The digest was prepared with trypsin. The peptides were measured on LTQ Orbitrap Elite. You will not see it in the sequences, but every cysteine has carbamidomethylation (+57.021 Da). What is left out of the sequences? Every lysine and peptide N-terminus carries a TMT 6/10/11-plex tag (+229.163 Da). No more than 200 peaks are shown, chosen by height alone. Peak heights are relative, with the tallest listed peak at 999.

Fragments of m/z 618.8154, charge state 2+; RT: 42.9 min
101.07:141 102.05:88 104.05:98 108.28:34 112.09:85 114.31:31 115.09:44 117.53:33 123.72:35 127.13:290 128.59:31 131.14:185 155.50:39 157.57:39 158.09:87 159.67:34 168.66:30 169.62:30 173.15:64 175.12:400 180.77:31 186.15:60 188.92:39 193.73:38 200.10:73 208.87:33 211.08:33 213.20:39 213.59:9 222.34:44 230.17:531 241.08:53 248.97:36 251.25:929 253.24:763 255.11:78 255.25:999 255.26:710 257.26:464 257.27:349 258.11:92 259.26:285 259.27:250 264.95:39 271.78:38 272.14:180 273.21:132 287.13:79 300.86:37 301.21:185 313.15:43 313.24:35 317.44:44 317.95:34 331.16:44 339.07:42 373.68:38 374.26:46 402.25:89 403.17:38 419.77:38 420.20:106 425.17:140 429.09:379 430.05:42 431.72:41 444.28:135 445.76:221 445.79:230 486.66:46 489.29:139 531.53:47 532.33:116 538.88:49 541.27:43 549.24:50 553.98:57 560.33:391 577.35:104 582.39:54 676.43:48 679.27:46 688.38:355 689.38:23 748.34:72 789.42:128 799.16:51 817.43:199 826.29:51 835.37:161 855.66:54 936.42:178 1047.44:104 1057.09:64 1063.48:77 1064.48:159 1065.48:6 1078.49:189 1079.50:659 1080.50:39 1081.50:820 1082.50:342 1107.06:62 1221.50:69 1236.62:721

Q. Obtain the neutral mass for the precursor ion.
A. 1235.616 Da, the result of (m/z minus 1.00728) times 2.

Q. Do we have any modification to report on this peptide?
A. No, none to report.

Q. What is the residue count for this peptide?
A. Residue count: 9.

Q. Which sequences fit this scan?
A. ATSAQEMNR
Posterior probability: 99%

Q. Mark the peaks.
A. y1 +R 175.12; y3 +MN 420.20; y4 +E 549.24; y6 +AQ 748.34; y7 +S 835.37; y8 +T 936.42; b1 +A 301.21; b2 +T 402.25; b3 +S 489.29; b4 +A 560.33; b5 +Q 688.38; b6 +E 817.43; y1-17 158.09; y2-17 272.14; y3-17 403.17; a1 273.21; a2 374.26; a4 532.33; a6 789.42; parent 1236.62; immonium Q 101.07; immonium E 102.05; immonium M 104.05; immonium R-17 112.09; tag ion 230.17; reporter 127.13; reporter 131.14; b5 M+1 689.38

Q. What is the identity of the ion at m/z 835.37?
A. m/z 835.37, ion y7, the last 7 residues (SAQEMNR), charge 1+.